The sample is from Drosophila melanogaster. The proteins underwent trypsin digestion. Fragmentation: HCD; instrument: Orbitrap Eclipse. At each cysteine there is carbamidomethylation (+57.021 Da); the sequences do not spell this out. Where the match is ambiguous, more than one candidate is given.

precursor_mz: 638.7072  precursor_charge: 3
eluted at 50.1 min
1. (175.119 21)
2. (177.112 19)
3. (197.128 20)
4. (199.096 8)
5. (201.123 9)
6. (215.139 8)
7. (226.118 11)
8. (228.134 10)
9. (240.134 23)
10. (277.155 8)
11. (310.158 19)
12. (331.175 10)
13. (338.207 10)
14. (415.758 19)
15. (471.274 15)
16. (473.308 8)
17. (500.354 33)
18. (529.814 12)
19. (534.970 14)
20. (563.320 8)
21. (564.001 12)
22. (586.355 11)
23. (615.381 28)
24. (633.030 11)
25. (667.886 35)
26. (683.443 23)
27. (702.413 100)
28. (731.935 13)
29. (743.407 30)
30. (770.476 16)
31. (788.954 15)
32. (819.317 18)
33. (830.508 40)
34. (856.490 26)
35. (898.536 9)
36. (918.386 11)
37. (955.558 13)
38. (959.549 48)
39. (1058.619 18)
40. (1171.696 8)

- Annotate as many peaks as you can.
  y1	175.119
a2	197.128
int. LN	228.134
int. YL	277.155
b3	338.207
y7++	415.758
y8-H2O++	471.274
y4	500.354
y9++	529.814
b5-NH3	563.320
y14+++	564.001
y10++	586.355
y5	615.381
precursor-NH3+++	633.030
y11++	667.886
y6	702.413
y12++	731.935
b6	743.407
y13++	788.954
y7	830.508
b7	856.490
b8	955.558
y8	959.549
y9	1058.619
y10	1171.696

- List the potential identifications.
  (pyro)-QILNKYLVEKSDLLVR
Chance of being right: 99%